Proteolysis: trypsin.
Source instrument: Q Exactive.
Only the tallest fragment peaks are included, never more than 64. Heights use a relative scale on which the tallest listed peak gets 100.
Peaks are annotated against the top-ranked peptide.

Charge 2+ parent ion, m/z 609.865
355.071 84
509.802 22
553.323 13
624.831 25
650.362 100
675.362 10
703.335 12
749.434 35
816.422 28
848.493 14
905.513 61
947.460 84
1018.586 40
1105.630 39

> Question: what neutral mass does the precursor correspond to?
1217.715 Da, the result of (m/z minus 1.00728) times 2.

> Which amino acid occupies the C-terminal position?
Residue: arginine (R).

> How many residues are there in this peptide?
Residue count: 11.

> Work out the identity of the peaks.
{"y9++": 509.80, "y10++": 553.32, "y5": 650.36, "y6": 749.43, "y7": 848.49, "y8": 905.51, "y9": 1018.59, "y10": 1105.63}

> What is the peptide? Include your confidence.
ISLGVVPSYKR
Reliability: confident

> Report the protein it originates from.
Carbamoyl phosphate synthase arginine-specific large chain, chloroplastic (CARB, Q42601), residues 609 to 619; number of other genes with the same peptide: 3.

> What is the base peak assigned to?
Ion y5 is the peak at m/z 650.362: the last 5 residues (PSYKR), charge 1+.

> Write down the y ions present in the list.
y5, y6, y7, y8, y9 and y10.

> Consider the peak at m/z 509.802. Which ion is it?
The peak at m/z 509.802 comes from y9++, that is, the last 9 residues (LGVVPSYKR), charge 2+.